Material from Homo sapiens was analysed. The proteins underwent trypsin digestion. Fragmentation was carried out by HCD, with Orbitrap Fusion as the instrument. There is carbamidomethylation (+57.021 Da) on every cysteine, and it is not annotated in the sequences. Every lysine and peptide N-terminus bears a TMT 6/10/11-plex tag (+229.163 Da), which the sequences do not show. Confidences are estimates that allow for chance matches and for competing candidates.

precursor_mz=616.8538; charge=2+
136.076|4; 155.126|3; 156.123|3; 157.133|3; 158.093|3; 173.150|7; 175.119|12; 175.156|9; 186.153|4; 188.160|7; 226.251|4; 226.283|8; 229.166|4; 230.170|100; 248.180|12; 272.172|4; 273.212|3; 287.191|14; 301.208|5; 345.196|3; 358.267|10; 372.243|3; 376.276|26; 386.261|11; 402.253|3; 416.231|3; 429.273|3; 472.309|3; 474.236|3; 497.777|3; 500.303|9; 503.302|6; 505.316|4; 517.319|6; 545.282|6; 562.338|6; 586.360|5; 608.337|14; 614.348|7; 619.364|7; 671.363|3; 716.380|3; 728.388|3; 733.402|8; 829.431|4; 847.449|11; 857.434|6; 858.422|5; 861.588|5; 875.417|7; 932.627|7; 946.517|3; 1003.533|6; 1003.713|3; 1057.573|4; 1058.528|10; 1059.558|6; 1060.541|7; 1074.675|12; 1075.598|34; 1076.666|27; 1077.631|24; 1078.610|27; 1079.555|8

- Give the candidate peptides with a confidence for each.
  GVNNGGEK - high

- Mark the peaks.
  230.170 -> tag ion | 376.276 -> y1+ | 608.337 -> p-NH3++ | 287.191 -> b1+ | 386.261 -> b2+ | 847.449 -> y6+ | 358.267 -> a2+ | 500.303 -> b3+ | 733.402 -> y5+ | 619.364 -> y4+ | 614.348 -> b4+ | 562.338 -> y3+ | 857.434 -> b7+ | 829.431 -> y6-H2O+ | 505.316 -> y2+ | 728.388 -> b6+ | 472.309 -> a3+ | 671.363 -> b5+ | 716.380 -> y5-NH3+ | 946.517 -> y7+

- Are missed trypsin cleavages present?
  Zero.

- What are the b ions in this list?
  b1, b2, b3, b4, b5, b6 and b7.